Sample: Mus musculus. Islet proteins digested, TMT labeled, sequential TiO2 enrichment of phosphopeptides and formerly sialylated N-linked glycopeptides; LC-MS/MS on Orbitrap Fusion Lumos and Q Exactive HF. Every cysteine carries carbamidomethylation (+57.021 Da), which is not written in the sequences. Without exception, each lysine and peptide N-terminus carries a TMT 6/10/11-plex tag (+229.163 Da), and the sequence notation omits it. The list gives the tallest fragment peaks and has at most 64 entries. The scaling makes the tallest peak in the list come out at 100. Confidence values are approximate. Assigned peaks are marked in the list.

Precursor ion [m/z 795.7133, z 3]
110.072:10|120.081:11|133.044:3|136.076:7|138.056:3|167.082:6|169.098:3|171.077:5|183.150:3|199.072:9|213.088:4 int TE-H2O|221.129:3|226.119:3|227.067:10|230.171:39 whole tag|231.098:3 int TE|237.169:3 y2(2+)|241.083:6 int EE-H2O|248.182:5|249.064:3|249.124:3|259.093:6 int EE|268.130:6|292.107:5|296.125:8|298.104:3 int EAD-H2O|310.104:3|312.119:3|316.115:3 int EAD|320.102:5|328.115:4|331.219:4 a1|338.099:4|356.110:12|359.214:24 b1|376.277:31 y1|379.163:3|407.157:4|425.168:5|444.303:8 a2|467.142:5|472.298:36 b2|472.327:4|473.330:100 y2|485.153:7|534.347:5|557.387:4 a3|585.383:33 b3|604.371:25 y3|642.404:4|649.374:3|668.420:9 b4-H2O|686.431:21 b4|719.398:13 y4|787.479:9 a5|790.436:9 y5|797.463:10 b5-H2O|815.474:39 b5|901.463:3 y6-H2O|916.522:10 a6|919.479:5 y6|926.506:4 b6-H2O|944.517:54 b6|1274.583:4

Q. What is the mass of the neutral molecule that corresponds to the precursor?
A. Multiplying (m/z − 1.00728) by 3 gives a neutral mass of 2384.118 Da.

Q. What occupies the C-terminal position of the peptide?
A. Lysine, symbol K.

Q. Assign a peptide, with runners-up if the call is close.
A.
1. EIITEEPS[Phospho]EEEADMPK	very high

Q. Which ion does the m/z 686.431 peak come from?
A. The peak at m/z 686.431 belongs to b4, i.e. the first 4 residues (EIIT), charge 1+.

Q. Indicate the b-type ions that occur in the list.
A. b1, b2, b3, b4, b5 and b6.

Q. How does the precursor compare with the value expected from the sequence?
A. m/z calculated: 795.7110. Resulting error: +2.9 ppm.